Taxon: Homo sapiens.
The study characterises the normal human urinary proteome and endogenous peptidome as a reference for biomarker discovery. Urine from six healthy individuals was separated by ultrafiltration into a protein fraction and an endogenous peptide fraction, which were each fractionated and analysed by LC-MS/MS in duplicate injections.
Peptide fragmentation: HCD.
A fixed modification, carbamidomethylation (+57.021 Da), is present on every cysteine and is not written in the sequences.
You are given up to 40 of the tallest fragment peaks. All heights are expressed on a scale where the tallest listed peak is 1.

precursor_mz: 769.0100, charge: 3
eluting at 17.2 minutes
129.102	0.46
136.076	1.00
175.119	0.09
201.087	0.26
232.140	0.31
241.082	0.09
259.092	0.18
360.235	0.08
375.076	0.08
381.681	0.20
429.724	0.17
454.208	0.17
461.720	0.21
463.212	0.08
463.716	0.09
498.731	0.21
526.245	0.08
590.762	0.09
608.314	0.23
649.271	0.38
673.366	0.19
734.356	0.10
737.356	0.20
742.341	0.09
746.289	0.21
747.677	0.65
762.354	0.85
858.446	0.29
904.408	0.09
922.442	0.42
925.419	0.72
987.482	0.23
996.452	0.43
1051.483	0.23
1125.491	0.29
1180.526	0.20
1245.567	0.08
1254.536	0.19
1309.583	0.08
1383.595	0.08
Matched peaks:
- y1 +R, 175.119
- y2 +G, 232.140
- y3 +K, 360.235
- y5 +TM[+15.9949], 608.314
- y6 +E, 737.356
- y8 +GQ, 922.442
- y8^2, 461.720
- y9 +E, 1051.483
- y9^2, 526.245
- y10 +E, 1180.526
- y10^2, 590.762
- b6, 649.271
- b7 +I, 762.354
- b7^2, 381.681
- b8 +Y, 925.419
- b8^2, 463.212
- b9 +A, 996.452
- b9^2, 498.731
- b10 +E, 1125.491
- b11 +E, 1254.536
- b12 +E, 1383.595
- y6-CH4SO, 673.366
- y8-CH4SO, 858.446
- y8-CH4SO^2, 429.724
- y9-CH4SO, 987.482
- y11-CH4SO, 1245.567
- b8-H2O^2, 454.208
- a7, 734.356
- parent-CH4SO^3, 747.677
- int(AE), 201.087
- int(EE-H2O), 241.082
- int(EE), 259.092
- Imm-Y, 136.076
- b8^2 isotope, 463.716
First choice: SRCSGTIYAEEEGQETM[+15.9949]KGR - 0.99
Modifications: oxidation on M17
Precursor error: -1.3 ppm
Explained intensity: 90%
Cleavages seen: 12 of 19
Protein: CMRF35-like molecule 9 (CD300LG, Q6UXG3)
Protein positions: 59-78
Organism: Homo sapiens
Order not shown by the fragments: S1-T6, G13-Q14, T16-M17